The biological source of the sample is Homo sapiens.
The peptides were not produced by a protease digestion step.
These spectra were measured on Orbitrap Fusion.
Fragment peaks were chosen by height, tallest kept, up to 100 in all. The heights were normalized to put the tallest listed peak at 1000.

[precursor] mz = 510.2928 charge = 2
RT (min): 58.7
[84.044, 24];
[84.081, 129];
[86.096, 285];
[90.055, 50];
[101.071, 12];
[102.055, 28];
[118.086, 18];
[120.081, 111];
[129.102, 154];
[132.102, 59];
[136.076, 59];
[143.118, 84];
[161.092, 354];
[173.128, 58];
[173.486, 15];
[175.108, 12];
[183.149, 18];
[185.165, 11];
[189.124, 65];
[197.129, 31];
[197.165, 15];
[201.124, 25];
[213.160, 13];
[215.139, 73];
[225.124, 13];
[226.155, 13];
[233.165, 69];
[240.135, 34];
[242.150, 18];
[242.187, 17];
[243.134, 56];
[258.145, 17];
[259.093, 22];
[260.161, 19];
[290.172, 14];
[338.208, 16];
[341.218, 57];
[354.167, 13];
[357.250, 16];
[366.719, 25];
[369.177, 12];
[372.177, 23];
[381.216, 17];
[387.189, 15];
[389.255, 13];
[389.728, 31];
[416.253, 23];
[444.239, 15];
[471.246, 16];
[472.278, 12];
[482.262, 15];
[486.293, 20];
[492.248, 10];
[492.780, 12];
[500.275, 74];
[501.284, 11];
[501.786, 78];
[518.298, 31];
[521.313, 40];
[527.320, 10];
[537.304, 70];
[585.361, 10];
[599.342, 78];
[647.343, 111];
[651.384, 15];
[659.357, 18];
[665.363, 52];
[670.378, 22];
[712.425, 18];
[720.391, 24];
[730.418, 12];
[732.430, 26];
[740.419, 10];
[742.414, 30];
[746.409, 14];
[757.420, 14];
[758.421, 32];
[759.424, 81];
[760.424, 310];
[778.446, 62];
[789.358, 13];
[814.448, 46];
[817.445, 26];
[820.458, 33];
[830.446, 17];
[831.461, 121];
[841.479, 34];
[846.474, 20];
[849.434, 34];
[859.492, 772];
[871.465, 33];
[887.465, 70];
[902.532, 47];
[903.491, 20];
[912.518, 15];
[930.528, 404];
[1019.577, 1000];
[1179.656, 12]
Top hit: FLKEELVAA
Confidence: 99%
PTMs: none
Chemical formula: C48H78N10O14
Theoretical neutral mass: 1018.5699 Da
Bonds covered: 7 of 8
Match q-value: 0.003
Source protein: Catenin alpha-1 (CTNNA1, P35221)
Position in protein: 85-93
Precursor neutral mass: 1018.571 Da
Order taken from the database: F1-L2
Explained peaks: 84.044 -> immonium E-H2O, 84.081 -> immonium K-NH3, 86.096 -> immonium L/I, 90.055 -> y1, 102.055 -> immonium E, 120.081 -> immonium F, 161.092 -> y2, 185.165 -> int. LV-CO, 213.160 -> int. LV, 215.139 -> int. EL-CO, 225.124 -> int. EL-H2O, 233.165 -> a2, 242.150 -> y3-H2O, 242.187 -> int. LK, 243.134 -> int. EL, 259.093 -> int. EE, 260.161 -> y3, 354.167 -> int. EEL-H2O, 372.177 -> int. EEL, 389.255 -> b3, 471.246 -> int. EELV, 501.284 -> parent-H2O++, 518.298 -> b4, 647.343 -> b5, 732.430 -> a6, 742.414 -> b6-H2O, 759.424 -> y7, 760.424 -> b6, 841.479 -> b7-H2O, 859.492 -> b7, 902.532 -> a8, 912.518 -> b8-H2O, 930.528 -> b8, 1019.577 -> parent
Probably co-isolated: TVGEIKQFV, charge 2, m/z 510.79; its peaks: 118.086 -> y1, 201.124 -> b2, 258.145 -> b3, 387.189 -> b4, 500.275 -> b5, 521.313 -> y4, 820.458 -> y7, 903.491 -> b8